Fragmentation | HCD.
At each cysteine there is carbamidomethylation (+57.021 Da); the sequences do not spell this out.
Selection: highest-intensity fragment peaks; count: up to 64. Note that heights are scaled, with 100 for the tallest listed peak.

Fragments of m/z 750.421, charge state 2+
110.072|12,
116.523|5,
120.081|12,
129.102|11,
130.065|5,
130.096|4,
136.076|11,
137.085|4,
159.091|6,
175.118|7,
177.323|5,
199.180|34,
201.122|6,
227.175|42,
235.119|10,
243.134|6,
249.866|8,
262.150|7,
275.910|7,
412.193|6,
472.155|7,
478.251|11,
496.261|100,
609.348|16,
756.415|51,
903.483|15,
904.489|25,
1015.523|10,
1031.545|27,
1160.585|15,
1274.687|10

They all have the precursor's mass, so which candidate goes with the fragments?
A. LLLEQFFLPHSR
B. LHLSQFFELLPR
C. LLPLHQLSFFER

Best fit: A

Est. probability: 0.99
What each peak is: y4 (496.26), y6 (756.42), b2 (227.18), a2 (199.18), y8 (1031.55), y5 (609.35), y9 (1160.59), y7 (903.48), Imm-F (120.08), Imm-H (110.07), y4-18 (478.25), internal PH (235.12), y1 (175.12), y2 (262.15), internal LE (243.13)